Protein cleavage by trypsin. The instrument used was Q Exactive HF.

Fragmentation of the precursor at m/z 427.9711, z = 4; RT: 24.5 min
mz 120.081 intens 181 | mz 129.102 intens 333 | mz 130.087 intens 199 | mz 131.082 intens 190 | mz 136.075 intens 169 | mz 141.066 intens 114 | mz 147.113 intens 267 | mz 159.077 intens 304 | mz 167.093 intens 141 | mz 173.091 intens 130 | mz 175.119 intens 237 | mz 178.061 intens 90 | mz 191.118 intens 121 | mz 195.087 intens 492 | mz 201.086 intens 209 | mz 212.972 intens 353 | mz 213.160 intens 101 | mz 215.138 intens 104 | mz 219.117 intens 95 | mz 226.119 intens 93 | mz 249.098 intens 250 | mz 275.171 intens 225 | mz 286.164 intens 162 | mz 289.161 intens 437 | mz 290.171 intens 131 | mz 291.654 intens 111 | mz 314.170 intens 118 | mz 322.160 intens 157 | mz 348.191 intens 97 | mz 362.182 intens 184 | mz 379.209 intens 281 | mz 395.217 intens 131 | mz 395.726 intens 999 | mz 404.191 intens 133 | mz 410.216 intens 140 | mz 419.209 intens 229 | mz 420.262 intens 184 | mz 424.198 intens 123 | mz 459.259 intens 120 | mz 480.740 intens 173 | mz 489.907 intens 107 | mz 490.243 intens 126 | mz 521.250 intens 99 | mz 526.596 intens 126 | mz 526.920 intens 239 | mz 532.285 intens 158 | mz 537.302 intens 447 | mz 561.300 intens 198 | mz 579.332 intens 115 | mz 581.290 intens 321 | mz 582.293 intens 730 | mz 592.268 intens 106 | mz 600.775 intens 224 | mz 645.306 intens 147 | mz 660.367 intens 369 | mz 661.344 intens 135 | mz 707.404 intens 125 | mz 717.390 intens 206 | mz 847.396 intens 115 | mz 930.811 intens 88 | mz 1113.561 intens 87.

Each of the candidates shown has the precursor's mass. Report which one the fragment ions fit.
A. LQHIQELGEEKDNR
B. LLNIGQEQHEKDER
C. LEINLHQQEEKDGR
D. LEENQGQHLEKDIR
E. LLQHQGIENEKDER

It's A: LQHIQELGEEKDNR. Ion matches (b and y): 9 for A, 1 for B, 1 for C, 2 for D and 2 for E.

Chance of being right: 99%
Peak assignments:
289.16,y2
379.21,b3
175.12,y1
600.78,y10-NH3 2+
362.18,b3-NH3
480.74,y8 2+
532.29,y4
322.16,y5-H2O 2+
404.19,y3
490.24,y12 3+ 13C
424.20,y7 2+
847.40,y7
489.91,y12 3+